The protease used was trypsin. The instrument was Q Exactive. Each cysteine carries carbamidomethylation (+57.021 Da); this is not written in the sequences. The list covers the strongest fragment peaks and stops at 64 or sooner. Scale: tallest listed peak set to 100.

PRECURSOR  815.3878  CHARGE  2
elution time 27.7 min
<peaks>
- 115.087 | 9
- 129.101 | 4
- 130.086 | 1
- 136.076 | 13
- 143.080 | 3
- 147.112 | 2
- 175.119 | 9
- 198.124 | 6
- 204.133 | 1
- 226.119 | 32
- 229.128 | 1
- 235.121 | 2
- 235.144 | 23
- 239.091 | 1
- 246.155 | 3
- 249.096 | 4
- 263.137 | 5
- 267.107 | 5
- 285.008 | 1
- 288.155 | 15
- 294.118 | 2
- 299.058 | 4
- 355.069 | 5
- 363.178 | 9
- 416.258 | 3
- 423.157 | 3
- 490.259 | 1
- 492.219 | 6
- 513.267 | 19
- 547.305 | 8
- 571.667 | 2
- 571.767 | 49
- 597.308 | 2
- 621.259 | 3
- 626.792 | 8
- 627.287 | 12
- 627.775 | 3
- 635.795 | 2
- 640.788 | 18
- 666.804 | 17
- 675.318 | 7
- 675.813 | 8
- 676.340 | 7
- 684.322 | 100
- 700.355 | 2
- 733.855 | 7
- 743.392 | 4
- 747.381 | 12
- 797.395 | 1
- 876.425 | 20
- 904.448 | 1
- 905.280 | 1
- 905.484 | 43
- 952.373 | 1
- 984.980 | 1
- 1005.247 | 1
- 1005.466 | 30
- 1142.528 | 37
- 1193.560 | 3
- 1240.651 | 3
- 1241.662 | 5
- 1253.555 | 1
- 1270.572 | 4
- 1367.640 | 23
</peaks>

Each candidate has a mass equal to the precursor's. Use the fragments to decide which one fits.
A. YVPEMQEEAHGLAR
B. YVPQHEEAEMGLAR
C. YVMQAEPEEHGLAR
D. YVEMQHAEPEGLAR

Answer: B

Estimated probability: 0.99
Peak labels: 136.08 = immonium Y, 175.12 = y1, 198.12 = PQ-CO internal, 226.12 = PQ internal, 229.13 = y2-NH3, 235.14 = a2, 246.16 = y2, 249.10 = HE-H2O internal, 263.14 = b2, 267.11 = HE internal, 363.18 = PQH internal, 416.26 = y4, 492.22 = PQHE internal, 547.31 = y5, 571.77 = y10^2+, 621.26 = PQHEE internal, 626.79 = y11-H2O^2+, 627.29 = y11-NH3^2+, 635.80 = y11^2+, 675.32 = y12-H2O^2+, 675.81 = y12-NH3^2+, 676.34 = y6, 684.32 = y12^2+, 733.86 = y13^2+, 747.38 = y7, 876.43 = y8, 1005.47 = y9, 1142.53 = y10, 1253.56 = y11-NH3, 1270.57 = y11, 1367.64 = y12